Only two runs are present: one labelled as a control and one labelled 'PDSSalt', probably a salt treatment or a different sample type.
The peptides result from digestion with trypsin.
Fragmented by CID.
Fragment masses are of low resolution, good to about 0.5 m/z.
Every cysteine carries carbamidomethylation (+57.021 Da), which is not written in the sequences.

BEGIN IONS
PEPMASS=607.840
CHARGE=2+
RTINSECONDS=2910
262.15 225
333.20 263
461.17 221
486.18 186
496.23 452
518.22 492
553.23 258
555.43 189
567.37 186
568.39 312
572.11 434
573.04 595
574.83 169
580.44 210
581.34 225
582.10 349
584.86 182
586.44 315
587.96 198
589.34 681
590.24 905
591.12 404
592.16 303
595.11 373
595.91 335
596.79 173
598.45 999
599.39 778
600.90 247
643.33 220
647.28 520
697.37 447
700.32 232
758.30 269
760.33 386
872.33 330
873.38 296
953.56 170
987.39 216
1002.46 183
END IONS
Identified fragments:
262.15 y2 +SR
461.17 y4 +AQ
518.22 y5 +G
647.28 y6 +E
760.33 y7 +L
1002.46 y9 +EL
568.39 b5
697.37 b6 +E
953.56 b9 +GAQ
598.45 p-H2O^2
Sequence: IVELLEGAQSR
Estimated probability: 0.50
Other candidates: LVELLEGAQSR, probability 0.50
Mass alone cannot separate the I and L versions.
Precursor neutral mass: 1213.665 Da